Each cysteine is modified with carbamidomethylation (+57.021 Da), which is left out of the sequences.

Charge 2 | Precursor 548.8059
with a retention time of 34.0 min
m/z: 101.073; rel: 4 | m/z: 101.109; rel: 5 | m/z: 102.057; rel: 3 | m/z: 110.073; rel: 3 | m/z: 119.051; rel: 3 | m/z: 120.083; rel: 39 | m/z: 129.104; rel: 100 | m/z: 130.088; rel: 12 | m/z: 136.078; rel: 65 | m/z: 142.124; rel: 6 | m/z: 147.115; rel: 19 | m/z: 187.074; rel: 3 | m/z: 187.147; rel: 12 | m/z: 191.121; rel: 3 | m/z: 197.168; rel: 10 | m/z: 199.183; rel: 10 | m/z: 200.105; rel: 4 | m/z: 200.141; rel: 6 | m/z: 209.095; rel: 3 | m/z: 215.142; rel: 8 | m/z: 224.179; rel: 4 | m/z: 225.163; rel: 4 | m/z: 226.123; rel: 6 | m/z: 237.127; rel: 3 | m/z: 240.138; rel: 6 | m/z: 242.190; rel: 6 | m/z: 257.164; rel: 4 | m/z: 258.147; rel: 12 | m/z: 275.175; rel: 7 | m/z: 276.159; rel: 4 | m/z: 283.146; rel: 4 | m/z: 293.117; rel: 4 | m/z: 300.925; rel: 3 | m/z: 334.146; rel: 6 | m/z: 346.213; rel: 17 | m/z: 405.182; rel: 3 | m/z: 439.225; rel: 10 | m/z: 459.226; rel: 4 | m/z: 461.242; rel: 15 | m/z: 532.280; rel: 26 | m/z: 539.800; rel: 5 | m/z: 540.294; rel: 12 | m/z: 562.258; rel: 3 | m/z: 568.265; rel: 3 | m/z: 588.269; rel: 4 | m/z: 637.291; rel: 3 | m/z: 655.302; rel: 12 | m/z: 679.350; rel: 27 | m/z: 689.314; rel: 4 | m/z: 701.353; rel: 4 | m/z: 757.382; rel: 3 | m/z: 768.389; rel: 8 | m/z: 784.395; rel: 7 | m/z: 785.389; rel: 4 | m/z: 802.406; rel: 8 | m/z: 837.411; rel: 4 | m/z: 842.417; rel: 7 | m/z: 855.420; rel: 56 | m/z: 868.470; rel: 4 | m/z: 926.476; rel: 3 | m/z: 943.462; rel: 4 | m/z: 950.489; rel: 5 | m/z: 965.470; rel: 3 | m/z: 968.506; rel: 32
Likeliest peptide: KLSISEYEK (secure)
Modified residues: none; Molecular formula: C49H81N11O17; Monoisotopic mass: 1095.5812 Da; Bonds covered: 8 of 8; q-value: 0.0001; Taxon: Carnobacterium divergens; Precursor neutral mass: 1095.597 Da
Annotation: [(101.109, "a1"), (102.057, "Imm-E"), (129.104, "y1-18"), (130.088, "y1-17"), (136.078, "Imm-Y"), (147.115, "y1"), (224.179, "b2-18"), (225.163, "b2-17"), (242.190, "b2"), (258.147, "y2-18"), (276.159, "y2"), (293.117, "int EY"), (439.225, "y3"), (539.800, "parent-18^2"), (540.294, "parent-17^2"), (568.265, "y4"), (637.291, "y5-18"), (655.302, "y5"), (768.389, "y6"), (837.411, "y7-18"), (855.420, "y7"), (950.489, "b8"), (968.506, "y8")]
Likely co-fragmented peptide: ITNKDETYFADAQK, charge 3, m/z 548.61; its peaks: b2 215.142, y2 275.175, y3 346.213, y4 461.242, y5 532.280, y6 679.350, b6 701.353, b7 802.406, y7 842.417, y8 943.462, b8 965.470

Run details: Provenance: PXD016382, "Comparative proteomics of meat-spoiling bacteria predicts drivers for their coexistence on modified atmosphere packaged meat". Conditions of this sample: material: bacterial cells; medium: meat simulation medium; time: exponential growth phase. Proteolysis was carried out with trypsin. Recorded with HCD fragmentation (instrument: Q Exactive HF-X).